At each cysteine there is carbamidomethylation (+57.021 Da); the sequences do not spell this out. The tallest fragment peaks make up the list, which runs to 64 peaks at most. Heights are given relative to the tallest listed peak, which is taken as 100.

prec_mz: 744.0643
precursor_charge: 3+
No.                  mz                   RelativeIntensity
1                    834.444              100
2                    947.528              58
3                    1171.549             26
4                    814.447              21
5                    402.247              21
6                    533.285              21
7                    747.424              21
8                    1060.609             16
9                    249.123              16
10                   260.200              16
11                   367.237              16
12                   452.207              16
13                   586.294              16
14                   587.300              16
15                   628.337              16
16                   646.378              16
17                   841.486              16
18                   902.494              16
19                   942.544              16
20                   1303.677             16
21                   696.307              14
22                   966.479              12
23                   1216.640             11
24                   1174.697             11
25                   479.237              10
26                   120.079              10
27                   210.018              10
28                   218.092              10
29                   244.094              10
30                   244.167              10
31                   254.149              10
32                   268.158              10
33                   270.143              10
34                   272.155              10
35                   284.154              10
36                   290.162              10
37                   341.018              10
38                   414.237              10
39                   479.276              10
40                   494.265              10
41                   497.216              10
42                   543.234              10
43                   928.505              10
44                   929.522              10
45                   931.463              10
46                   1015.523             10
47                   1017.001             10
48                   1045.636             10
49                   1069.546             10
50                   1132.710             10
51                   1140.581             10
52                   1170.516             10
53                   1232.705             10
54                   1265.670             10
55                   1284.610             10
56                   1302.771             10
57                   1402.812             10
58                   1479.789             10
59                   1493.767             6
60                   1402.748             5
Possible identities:
  LATVSDSPGVENLISTLMLNR 90%
Mods: none
Molecular formula: C95H164N26O33S
Monoisotopic mass: 2229.1675 Da
Explained intensity: 37%
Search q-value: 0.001
Precursor neutral mass: 2229.171 Da
What each peak is: 254.149 = int. PGV, 367.237 = b4-H2O+, 402.247 = y3+, 533.285 = y4+, 587.300 = b6+, 646.378 = y5+, 747.424 = y6+, 834.444 = y7+, 929.522 = y8-H2O+, 947.528 = y8+, 1060.609 = y9+, 1303.677 = y11+, 1402.748 = y12+

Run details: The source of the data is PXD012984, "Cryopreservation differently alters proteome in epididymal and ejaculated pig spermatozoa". The sample analysed here came from Sus scrofa domesticus. The study compares the proteome of fresh and frozen-thawed boar spermatozoa taken from the cauda epididymis and from the ejaculate of the same boars, which differ in how well they survive freezing. Four sperm sources (fresh and frozen-thawed, epididymal and ejaculated) were quantified by SWATH with three technical replicates each. Recorded for this sample: material: spermatozoa. Enzyme used for proteolysis: trypsin. Run on TripleTOF 5600.